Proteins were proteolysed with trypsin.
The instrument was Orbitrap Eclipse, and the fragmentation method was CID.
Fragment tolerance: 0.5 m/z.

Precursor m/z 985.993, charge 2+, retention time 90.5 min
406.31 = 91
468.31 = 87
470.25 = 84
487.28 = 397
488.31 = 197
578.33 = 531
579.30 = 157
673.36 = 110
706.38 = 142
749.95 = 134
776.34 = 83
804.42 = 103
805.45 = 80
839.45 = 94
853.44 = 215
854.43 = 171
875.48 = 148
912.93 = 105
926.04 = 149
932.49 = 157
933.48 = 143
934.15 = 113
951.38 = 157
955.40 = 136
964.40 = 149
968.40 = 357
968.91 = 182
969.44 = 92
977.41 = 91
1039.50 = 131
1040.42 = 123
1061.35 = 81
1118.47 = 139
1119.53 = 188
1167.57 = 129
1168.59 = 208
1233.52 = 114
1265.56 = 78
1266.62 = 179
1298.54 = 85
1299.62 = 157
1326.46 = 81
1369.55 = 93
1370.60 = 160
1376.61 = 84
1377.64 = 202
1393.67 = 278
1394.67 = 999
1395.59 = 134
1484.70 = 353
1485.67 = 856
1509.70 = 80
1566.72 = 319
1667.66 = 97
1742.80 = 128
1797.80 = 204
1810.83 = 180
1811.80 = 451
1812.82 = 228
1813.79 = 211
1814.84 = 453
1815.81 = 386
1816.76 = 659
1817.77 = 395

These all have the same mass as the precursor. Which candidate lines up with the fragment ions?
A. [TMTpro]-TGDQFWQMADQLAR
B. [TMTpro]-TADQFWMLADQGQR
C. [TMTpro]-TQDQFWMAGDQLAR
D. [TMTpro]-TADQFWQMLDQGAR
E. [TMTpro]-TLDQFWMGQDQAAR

Best fit: A

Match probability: 99%
Labelled peaks: b1 at 406.31; y4-NH3 at 470.25; y4 at 487.28; b3 at 578.33; b3 13C at 579.30; y6 at 673.36; b4 at 706.38; y7 at 804.42; b5 at 853.44; y8 at 932.49; b6 at 1039.50; y9 at 1118.47; b7 at 1167.57; y10 at 1265.56; b8 at 1298.54; b9 at 1369.55; y11-NH3 at 1376.61; y11 at 1393.67; b10 at 1484.70